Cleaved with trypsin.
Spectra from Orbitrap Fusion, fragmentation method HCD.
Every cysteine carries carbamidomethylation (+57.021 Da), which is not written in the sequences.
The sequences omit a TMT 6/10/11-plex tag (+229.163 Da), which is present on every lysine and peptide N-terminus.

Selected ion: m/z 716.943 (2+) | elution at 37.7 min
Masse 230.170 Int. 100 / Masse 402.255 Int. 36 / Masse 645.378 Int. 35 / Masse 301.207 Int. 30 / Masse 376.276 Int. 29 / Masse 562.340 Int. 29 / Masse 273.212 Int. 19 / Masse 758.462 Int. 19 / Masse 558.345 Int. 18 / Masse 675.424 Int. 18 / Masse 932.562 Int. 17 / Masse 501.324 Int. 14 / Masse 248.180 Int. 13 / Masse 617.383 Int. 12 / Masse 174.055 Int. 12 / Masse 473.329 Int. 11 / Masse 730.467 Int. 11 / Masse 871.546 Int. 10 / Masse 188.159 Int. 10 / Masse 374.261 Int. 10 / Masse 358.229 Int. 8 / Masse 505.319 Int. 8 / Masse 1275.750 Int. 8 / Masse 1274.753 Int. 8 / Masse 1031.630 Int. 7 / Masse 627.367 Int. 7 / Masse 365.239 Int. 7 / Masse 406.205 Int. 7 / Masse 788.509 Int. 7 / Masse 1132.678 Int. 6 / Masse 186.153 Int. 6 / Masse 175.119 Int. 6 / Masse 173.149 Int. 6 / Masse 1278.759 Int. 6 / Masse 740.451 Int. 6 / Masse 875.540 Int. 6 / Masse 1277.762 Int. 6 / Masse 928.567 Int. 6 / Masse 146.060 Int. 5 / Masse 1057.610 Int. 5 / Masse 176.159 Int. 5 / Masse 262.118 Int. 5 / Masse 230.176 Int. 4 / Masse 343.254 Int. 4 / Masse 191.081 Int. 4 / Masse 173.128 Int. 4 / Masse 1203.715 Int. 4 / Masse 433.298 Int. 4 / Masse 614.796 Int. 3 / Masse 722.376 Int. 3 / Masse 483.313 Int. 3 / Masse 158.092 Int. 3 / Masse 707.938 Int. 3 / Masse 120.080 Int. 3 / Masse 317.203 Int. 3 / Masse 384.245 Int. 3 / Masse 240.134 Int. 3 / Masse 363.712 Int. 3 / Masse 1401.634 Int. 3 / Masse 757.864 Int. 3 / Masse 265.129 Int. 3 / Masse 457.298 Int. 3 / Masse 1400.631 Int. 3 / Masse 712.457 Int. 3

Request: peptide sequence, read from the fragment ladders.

At charge 2+, a precursor m/z of 716.943 gives a neutral mass of 1431.871 Da.

y ladder, starting at 19.018 for water plus a proton, read from the C-terminus:
y1 376.276: +357.258 = K(+229.16)
y2 505.319: +129.043 = E
y3 562.340: +57.021 = G
y4 675.424: +113.084 = L/I
y5 788.509: +113.085 = L/I
y6 875.540: +87.031 = S
y7 932.562: +57.022 = G
y8 1031.630: +99.068 = V
y9 1132.678: +101.048 = T
Step from the last y ion to MH+: 300.20 = A with the terminal +229.16

b ions, from the N-terminus, starting at a proton (1.007):
b1 301.207: +300.200 = A with the terminal +229.16
b2 402.255: +101.048 = T
b3 501.324: +99.069 = V
b4 558.345: +57.021 = G
b5 645.378: +87.033 = S
b6 758.462: +113.084 = L/I
b7 871.546: +113.084 = L/I
b8 928.567: +57.021 = G
b9 1057.610: +129.043 = E
MH+ less water exceeds the last b ion by 357.26, corresponding to K(+229.16)

The spectrum is assigned to ATVGSLLGEK, calculated mass 1431.870 Da. The steps do not tell L from I, so the letters chosen there are not shown by the ladders.

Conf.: firm, 99%
Fragment annotation:
- y1 +K, 376.276
- y2 +E, 505.319
- y3 +G, 562.340
- y4 +L, 675.424
- y5 +L, 788.509
- y6 +S, 875.540
- y7 +G, 932.562
- y8 +V, 1031.630
- y9 +T, 1132.678
- b1 +A, 301.207
- b2 +T, 402.255
- b3 +V, 501.324
- b4 +G, 558.345
- b5 +S, 645.378
- b6 +L, 758.462
- b7 +L, 871.546
- b8 +G, 928.567
- b9 +E, 1057.610
- b2-H2O, 384.245
- b3-H2O, 483.313
- b5-H2O, 627.367
- b6-H2O, 740.451
- a1, 273.212
- a2, 374.261
- a3, 473.329
- a5, 617.383
- a6, 730.467
- precursor-H2O(2+), 707.938
- cleaved tag, 230.170